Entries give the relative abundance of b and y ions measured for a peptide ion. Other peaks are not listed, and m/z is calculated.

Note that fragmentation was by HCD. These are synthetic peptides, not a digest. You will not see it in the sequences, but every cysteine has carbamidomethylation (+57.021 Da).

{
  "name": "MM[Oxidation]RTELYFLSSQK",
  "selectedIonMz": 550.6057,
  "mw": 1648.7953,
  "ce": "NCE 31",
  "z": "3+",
  "masses": [1088.490,985.535,941.422,872.451,778.359,759.885,709.388,686.367,665.275,562.320,544.749,471.215,449.235,436.729,389.683,362.203,355.198,333.141,281.663,275.171,147.113],
  "heights": [180,20,559,380,839,150,969,120,539,999,50,90,979,70,180,220,70,190,30,110,140],
  "assignment": ["b8","y8","b7","y7","b6","y12²⁺","y6","y11²⁺","b5","y5","b8²⁺","b7²⁺","y4","y7²⁺","b6²⁺","y3","y6²⁺","b5²⁺","y5²⁺","y2","y1"]
}

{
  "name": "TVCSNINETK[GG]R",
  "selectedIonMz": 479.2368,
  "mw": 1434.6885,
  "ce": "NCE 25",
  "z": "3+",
  "masses": [1075.549,988.517,874.474,761.390,675.313,667.828,647.347,618.294,562.229,538.278,518.305,494.762,437.741,417.257,381.199,361.154,259.656,201.123,175.119],
  "heights": [30,100,110,649,70,50,360,999,130,90,310,40,30,90,70,70,20,360,70],
  "assignment": ["y8","y7","y6","y5","b6","y10²⁺","y4","y9²⁺","b5","y8²⁺","y3","y7²⁺","y6²⁺","y2","y5²⁺","b3","y3²⁺","b2","y1"]
}

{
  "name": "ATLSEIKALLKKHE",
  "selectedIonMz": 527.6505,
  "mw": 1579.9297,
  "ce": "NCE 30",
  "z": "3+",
  "masses": [966.609,838.515,814.467,767.477,755.454,704.930,654.393,648.388,604.872,541.309,540.350,483.808,464.279,413.214,373.208,286.176,285.119,173.092,148.060],
  "heights": [30,60,20,20,20,999,50,609,90,50,90,30,10,40,10,40,150,350,80],
  "assignment": ["y8","y7","b8","y6","y13²⁺","y12²⁺","y5","y11²⁺","y10²⁺","y4","y9²⁺","y8²⁺","b9²⁺","y3","b4","b3","y2","b2","y1"]
}

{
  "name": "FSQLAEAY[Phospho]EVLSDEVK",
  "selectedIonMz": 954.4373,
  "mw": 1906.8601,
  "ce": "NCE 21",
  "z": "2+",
  "masses": [1545.708,1432.624,1361.587,1331.592,1232.545,1218.508,1161.508,1119.439,990.397,918.478,880.903,837.387,789.435,747.367,690.367,676.330,577.283,547.287,490.251,476.250,375.224,363.166,246.181,147.113],
  "heights": [310,849,609,569,879,340,549,170,200,290,120,360,210,310,559,390,999,589,190,480,110,480,60,150],
  "assignment": ["y13","y12","y11","b11","y10","b10","y9","b9","b8","y8","y15²⁺","y14²⁺","y7","b7","y6","b6","y5","b5","y4","b4","y3","b3","y2","y1"]
}

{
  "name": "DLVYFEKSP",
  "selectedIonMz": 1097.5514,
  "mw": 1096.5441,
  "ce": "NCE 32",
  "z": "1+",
  "masses": [982.488,770.372,767.361,638.318,607.309,491.250,460.240,331.198,328.187,229.118,203.103],
  "heights": [450,70,80,120,70,350,60,180,999,559,70],
  "assignment": ["b8","y6","b6","b5","y5","b4","y4","y3","b3","b2","y2"]
}

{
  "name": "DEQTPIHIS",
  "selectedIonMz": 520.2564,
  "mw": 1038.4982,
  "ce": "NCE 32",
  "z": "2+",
  "masses": [934.463,821.379,795.436,667.377,566.330,474.183,469.277,373.135,356.193,283.668,245.077,219.134,110.071,106.050],
  "heights": [50,40,150,470,999,150,70,240,719,250,629,80,300,30],
  "assignment": ["b8","b7","y7","y6","y5","b4","y4","b3","y3","y5²⁺","b2","y2","H immonium","y1"]
}

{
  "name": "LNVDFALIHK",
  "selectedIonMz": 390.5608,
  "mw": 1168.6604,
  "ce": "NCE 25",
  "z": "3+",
  "masses": [942.541,843.472,773.419,728.445,660.335,589.298,581.377,528.795,510.340,471.774,442.230,422.240,397.256,364.726,327.203,291.192,284.172,255.674,228.134,199.132,147.113],
  "heights": [20,999,20,470,90,110,440,509,569,599,130,270,430,300,40,70,450,100,370,30,130],
  "assignment": ["y8","y7","b7","y6","b6","b5","y5","y9²⁺","y4","y8²⁺","b4","y7²⁺","y3","y6²⁺","b3","y5²⁺","y2","y4²⁺","b2","y3²⁺","y1"]
}

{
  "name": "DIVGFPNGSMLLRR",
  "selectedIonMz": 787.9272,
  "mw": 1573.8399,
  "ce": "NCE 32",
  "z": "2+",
  "masses": [1400.735,1247.668,1043.578,946.525,730.414,673.872,624.338,595.827,532.277,522.293,385.208,328.187,229.118,175.119],
  "heights": [160,100,300,70,999,250,150,80,80,440,310,130,270,569],
  "assignment": ["b13","y11","y9","y8","y13²⁺","y12²⁺","y11²⁺","y10²⁺","b5","y9²⁺","b4","b3","b2","y1"]
}

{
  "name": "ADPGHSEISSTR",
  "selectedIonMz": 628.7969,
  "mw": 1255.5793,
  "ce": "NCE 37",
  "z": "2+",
  "masses": [1070.522,973.470,916.448,779.389,692.357,593.278,563.315,535.765,487.239,458.728,450.231,363.199,341.146,276.167,187.071,175.119],
  "heights": [80,210,150,999,320,30,230,639,170,529,300,50,10,20,30,120],
  "assignment": ["y10","y9","y8","y7","y6","y11²⁺","y5","y10²⁺","y9²⁺","y8²⁺","y4","y3","b4","y2","b2","y1"]
}